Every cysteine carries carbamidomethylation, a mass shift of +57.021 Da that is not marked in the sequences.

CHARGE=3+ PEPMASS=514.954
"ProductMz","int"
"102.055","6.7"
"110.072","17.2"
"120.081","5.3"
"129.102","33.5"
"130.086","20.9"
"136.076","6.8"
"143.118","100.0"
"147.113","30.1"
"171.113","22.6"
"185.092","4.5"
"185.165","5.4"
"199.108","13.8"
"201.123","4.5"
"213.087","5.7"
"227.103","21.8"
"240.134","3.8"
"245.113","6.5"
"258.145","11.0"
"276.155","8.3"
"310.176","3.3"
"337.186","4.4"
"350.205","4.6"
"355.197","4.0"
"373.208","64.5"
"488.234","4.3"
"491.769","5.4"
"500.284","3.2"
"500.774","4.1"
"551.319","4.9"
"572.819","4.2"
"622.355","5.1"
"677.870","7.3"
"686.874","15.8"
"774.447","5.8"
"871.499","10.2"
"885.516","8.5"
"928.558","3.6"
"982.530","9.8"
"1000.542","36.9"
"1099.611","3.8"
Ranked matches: {"AVETIRSGLKDPEK": "90%"}
PTMs: none | Molecular formula: C66H115N19O23 | Theoretical neutral mass: 1541.8413 Da | Explained intensity: 71% | Bonds covered: 6 of 13 | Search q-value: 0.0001 | Protein match: D-beta-hydroxybutyrate dehydrogenase, mitochondrial (Bdh1, Q80XN0) | Residues: 123-136 | Observed mass: 1541.840 Da | Residues whose order the peaks leave open: A1-V2, T4-K10
Peaks accounted for: a2 (143.118), y3 (373.208), y1-18 (129.102), y1 (147.113), b2 (171.113), internal-PE (227.103), y1-17 (130.086), y12^2+ (686.874), internal-PE-28 (199.108), y2-18 (258.145), y2 (276.155), y12-18^2+ (677.870), immonium E (102.055), internal-DP (213.087), y11^2+ (622.355), internal-DP-28 (185.092), y4 (488.234), y3-18 (355.197), internal-ETIR (500.284)

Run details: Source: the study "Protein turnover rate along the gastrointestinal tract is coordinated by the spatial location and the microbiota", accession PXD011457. Biological source: Mus musculus. Recorded for this sample: fraction: SAX fraction pH 11. Enzyme used for proteolysis: trypsin. Which fragmentation method? HCD.